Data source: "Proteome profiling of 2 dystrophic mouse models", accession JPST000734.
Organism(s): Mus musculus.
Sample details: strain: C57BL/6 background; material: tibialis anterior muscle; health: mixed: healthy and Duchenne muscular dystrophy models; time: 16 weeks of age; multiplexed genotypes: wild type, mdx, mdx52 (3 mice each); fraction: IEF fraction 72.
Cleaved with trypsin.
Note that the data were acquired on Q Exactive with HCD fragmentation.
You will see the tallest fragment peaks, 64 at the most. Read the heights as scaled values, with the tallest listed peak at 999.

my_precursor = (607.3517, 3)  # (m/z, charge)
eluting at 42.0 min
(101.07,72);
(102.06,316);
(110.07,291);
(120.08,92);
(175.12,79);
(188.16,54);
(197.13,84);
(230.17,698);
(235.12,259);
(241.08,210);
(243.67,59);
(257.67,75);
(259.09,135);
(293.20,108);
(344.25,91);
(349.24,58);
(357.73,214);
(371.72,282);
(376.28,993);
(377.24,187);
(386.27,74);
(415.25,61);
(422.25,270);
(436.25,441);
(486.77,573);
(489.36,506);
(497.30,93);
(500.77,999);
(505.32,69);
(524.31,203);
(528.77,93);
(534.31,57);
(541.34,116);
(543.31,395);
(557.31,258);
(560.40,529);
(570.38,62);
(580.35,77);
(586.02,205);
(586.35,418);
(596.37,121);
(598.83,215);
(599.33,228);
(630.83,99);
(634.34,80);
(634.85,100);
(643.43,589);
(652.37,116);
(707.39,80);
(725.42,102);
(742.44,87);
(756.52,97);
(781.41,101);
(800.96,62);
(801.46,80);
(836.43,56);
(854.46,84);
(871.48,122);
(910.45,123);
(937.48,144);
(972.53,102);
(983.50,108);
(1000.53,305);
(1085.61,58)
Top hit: [TMT6plex]-RQVEEEIM[Oxidation]ALK[TMT6plex]
Conf.: near certain
Mods: a TMT 6/10/11-plex tag on the N-terminus, oxidation on M8 and a TMT 6/10/11-plex tag on K11; Elemental formula: C73[13C]8H140N18[15N]2O24S; Calculated monoisotopic mass: 1819.0279 Da; Precursor mass error: +2.9 ppm; Share of listed intensity explained: 62%; Neutral mass: 1819.033 Da; Order not shown by the fragments: V3-E4
Peaks accounted for: imm. Q at 101.07 | imm. E at 102.06 | whole tag at 230.17 | internal-EE-H2O at 241.08 | b2²⁺ at 257.67 | internal-EE at 259.09 | b4²⁺ at 371.72 | y1 at 376.28 | b1 at 386.27 | b5²⁺ at 436.25 | y2 at 489.36 | b2-NH3 at 497.30 | b6²⁺ at 500.77 | b7²⁺ at 557.31 | y3 at 560.40 | parent-CH4SO³⁺ at 586.02 | parent-CH4SO³⁺+i at 586.35 | b3-NH3 at 596.37 | b8²⁺ at 630.83 | y4-CH4SO at 643.43 | b4-NH3 at 725.42 | b4 at 742.44 | y5-CH4SO at 756.52 | b5-NH3 at 854.46 | b5 at 871.48 | a6 at 972.53 | b6-NH3 at 983.50 | b6 at 1000.53